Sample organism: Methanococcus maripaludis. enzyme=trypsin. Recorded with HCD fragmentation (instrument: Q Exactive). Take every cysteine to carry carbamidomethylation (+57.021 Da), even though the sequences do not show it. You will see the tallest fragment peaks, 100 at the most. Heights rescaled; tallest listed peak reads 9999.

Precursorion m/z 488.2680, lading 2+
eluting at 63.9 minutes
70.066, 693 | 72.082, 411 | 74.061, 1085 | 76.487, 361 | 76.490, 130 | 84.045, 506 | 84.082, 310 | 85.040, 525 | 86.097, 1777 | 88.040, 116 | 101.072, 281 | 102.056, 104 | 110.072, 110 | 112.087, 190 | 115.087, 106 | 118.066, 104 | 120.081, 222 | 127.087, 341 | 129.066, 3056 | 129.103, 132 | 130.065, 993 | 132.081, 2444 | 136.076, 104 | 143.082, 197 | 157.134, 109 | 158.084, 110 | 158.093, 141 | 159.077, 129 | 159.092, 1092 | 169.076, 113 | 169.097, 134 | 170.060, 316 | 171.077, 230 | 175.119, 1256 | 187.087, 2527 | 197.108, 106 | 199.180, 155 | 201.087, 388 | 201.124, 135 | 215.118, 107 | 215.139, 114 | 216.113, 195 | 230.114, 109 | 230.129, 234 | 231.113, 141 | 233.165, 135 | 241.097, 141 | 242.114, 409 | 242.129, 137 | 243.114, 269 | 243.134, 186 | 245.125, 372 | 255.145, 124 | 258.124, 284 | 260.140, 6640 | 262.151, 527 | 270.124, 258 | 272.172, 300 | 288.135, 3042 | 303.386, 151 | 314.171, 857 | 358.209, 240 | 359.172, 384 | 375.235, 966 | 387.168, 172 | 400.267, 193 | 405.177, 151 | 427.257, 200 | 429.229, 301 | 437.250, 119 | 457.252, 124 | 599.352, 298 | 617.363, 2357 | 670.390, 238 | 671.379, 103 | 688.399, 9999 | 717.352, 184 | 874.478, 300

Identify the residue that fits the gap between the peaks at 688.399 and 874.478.
The two peaks differ by 186.079; this matches tryptophan (W), residue mass 186.079.

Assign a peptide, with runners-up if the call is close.
TWAELISR [99%]

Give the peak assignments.
175.119 y1, 262.151 y2, 375.235 y3, 617.363 y5, 688.399 y6, 874.478 y7, 288.135 b2, 359.172 b3, 158.093 y1-NH3, 245.125 y2-NH3, 358.209 y3-NH3, 599.352 y5-H2O, 670.390 y6-H2O, 671.379 y6-NH3, 429.229 y7-NH3++, 270.124 b2-H2O, 74.061 a1, 260.140 a2, 201.087 internal AE, 201.124 internal IS, 215.139 internal EL-CO, 230.129 internal WA-CO, 243.134 internal EL, 258.124 internal WA, 314.171 internal AEL, 387.168 internal WAE, 427.257 internal AELI, 84.045 imm. E-H2O, 86.097 imm. L/I, 102.056 imm. E, 112.087 imm. R-NH3, 159.092 imm. W

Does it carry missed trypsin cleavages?
Zero.

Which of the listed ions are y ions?
y1, y2, y3, y5, y6 and y7.

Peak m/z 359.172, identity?
The peak at m/z 359.172 comes from b3, that is, the first 3 residues (TWA), charge 1+.

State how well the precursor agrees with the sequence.
The calculated m/z comes out at 488.2665, for an error of +3.0 ppm.